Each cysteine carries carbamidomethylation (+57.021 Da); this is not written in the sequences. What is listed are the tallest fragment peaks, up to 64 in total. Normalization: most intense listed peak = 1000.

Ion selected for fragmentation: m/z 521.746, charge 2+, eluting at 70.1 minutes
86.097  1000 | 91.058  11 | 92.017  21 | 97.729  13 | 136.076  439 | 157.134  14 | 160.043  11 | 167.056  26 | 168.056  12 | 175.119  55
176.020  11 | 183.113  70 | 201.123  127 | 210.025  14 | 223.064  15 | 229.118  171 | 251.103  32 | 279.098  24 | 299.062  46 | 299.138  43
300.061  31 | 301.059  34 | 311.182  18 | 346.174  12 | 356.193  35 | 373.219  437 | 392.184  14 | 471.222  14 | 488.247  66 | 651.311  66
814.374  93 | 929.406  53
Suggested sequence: IDYYDPTR
Probability: 0.99
Elemental formula: C47H67N11O16 | Share of listed intensity explained: 87% | Backbone bonds with an ion: 6 of 7 | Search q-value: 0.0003 | Source protein: Uncharacterized protein (CHLRE_06g303850v5, A0A2K3DR53) | Neutral mass: 1041.477 Da
Ions assigned: Imm-L/I (86.097) | Imm-Y (136.076) | y1 (175.119) | a2 (201.123) | b2 (229.118) | DY-CO internal (251.103) | DY internal (279.098) | y3-NH3 (356.193) | y3 (373.219) | b3 (392.184) | y4-NH3 (471.222) | y4 (488.247) | y5 (651.311) | y6 (814.374) | y7 (929.406)

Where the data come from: The sample under study is from Chlamydomonas reinhardtii. Proteins were digested with trypsin. The data come from Q Exactive.